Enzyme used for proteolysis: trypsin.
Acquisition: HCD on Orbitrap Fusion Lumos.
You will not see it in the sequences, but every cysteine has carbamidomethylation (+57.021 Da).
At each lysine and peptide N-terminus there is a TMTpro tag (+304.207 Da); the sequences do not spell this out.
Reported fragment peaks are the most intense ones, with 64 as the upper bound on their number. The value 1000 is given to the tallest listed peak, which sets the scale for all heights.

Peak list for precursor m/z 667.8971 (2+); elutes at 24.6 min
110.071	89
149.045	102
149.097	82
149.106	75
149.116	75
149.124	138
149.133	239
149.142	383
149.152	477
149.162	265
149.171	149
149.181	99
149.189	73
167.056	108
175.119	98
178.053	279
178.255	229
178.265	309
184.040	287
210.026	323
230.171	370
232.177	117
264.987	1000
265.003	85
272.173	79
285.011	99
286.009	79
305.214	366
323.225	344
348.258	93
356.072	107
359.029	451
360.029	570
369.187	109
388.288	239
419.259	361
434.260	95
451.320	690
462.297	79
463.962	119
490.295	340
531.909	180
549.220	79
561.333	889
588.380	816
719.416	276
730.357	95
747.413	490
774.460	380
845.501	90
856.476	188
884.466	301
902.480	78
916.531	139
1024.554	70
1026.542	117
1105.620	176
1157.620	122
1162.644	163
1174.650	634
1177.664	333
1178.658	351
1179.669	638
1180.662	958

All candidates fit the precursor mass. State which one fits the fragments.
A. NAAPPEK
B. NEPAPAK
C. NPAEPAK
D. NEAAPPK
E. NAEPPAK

Answer: A
b and y ions matched to peaks: 8 for A, 4 for B, 4 for C, 4 for D and 6 for E.

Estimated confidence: 90%
Assignments: y1 at 451.320 | y4 at 774.460 | y5 at 845.501 | y6 at 916.531 | b1 at 419.259 | b2 at 490.295 | b3 at 561.333 | b6 at 884.466 | a2 at 462.297 | a6 at 856.476 | whole tag at 305.214